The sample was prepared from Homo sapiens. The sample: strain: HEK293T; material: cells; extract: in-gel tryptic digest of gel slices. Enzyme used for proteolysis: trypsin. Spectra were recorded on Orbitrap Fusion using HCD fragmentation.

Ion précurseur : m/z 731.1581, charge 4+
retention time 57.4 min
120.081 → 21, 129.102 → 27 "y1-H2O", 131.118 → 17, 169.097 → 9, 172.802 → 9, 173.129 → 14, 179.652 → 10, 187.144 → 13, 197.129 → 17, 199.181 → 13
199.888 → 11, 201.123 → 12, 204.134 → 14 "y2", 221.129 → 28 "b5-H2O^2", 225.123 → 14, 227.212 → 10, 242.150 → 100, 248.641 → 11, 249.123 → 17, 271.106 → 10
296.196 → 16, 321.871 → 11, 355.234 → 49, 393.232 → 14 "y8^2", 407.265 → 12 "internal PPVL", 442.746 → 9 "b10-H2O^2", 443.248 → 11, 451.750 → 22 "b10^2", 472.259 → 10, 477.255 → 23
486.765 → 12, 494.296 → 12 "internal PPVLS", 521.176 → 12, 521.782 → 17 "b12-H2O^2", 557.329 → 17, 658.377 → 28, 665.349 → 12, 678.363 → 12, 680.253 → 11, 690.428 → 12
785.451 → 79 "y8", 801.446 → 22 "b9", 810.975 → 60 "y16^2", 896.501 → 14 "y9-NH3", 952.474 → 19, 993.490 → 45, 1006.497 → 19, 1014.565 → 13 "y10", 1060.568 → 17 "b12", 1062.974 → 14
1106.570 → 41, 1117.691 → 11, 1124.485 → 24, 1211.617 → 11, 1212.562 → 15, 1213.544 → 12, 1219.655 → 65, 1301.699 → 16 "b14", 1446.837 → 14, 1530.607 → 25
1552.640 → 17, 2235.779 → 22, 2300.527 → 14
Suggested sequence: TAGKTAATVTSALQPPVLSLTQPTQVGVGK - 60%; else another sequence or form - 40%
Precursor neutral mass: 2920.603 Da